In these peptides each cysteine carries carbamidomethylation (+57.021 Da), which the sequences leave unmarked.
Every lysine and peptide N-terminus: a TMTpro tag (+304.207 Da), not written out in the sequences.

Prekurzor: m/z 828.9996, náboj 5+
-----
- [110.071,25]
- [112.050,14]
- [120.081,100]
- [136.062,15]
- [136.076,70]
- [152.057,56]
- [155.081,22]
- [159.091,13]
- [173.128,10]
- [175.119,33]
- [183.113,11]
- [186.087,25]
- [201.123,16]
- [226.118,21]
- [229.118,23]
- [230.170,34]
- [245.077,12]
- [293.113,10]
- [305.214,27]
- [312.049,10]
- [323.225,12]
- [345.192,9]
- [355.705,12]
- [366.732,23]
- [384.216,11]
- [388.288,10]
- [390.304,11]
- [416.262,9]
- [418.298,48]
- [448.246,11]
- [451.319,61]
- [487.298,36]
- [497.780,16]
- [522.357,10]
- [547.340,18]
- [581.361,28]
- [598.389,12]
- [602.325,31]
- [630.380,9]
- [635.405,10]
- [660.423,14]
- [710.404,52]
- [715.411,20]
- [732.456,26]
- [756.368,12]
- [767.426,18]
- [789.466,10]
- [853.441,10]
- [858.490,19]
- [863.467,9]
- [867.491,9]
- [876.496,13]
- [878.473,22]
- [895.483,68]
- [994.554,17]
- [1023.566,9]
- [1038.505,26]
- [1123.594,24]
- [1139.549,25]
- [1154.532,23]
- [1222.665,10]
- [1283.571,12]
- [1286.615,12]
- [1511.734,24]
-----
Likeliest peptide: IYEGQVEVTGDEYNVESIDGQPGAFTCYLDAGLAR
P(correct): 0.99
Close rivals: n/a
Mods: only the fixed ones | Formula: C175[13C]7H275N43[15N]2O63S | Share of listed intensity explained: 62% | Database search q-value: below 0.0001
Annotated peaks: 120.081 immonium F | 136.076 immonium Y | 155.081 internal-PG | 173.128 internal-VT-CO | 175.119 y1+ | 183.113 internal-VT-H2O | 186.087 internal-GQ | 201.123 internal-VT | 226.118 internal-QP | 229.118 internal-VE | 245.077 internal-DE | 293.113 internal-YE | 305.214 whole tag | 390.304 a1+ | 416.262 y4+ | 418.298 b1+ | 487.298 y5+ | 581.361 b2+ | 602.325 y6+ | 710.404 b3+ | 715.411 y7+ | 756.368 y14++ | 767.426 b4+ | 867.491 a5+ | 878.473 y8+ | 895.483 b5+ | 994.554 b6+ | 1038.505 y9+ | 1123.594 b7+ | 1139.549 y10+ | 1222.665 b8+ | 1286.615 y11+ | 1511.734 y14+

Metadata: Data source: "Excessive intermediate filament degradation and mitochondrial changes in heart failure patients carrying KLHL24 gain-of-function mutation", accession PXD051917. The sample was taken from Homo sapiens. Proteins were cut into peptides with trypsin. Instrument: Orbitrap Exploris 480, HCD.